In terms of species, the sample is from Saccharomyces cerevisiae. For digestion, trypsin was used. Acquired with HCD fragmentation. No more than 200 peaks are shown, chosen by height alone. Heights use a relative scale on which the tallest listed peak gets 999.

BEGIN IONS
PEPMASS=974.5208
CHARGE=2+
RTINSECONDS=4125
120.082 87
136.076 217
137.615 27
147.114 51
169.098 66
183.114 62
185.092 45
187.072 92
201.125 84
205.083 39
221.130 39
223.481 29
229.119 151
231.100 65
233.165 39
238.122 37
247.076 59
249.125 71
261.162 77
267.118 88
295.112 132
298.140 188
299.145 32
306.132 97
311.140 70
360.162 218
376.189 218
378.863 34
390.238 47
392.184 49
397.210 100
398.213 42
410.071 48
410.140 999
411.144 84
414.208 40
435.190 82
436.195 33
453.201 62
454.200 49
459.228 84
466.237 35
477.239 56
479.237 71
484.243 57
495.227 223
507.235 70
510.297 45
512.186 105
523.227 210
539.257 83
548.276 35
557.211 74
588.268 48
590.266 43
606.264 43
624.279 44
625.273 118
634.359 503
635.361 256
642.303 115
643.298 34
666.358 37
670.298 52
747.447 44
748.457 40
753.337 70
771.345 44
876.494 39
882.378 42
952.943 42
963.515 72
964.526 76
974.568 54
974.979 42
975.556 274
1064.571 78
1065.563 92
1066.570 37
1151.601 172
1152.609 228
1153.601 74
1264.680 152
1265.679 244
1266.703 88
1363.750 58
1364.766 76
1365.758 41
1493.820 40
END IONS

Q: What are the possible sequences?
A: ISSPAEVLSTSEIPFSGVK
Confidence: 99%
Could also be: none

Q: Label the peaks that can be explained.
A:
- 147.114: y_1
- 390.238: y_4
- 634.359: y_6
- 747.447: y_7
- 876.494: y_8
- 963.515: y_9
- 1064.571: y_10
- 1151.601: y_11
- 1264.680: y_12
- 1363.750: y_13
- 201.125: b_2
- 183.114: b_2-H2O
- 666.358: b_7-H2O
- 120.082: imm. F
- 635.361: y_6 13C
- 748.457: y_7 13C
- 964.526: y_9 13C
- 1152.609: y_11 13C

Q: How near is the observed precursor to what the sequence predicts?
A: m/z calculated: 974.5173. Resulting error: +3.6 ppm.

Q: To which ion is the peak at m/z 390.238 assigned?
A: The ion y_4 accounts for m/z 390.238: the last 4 residues (SGVK), charge 1+.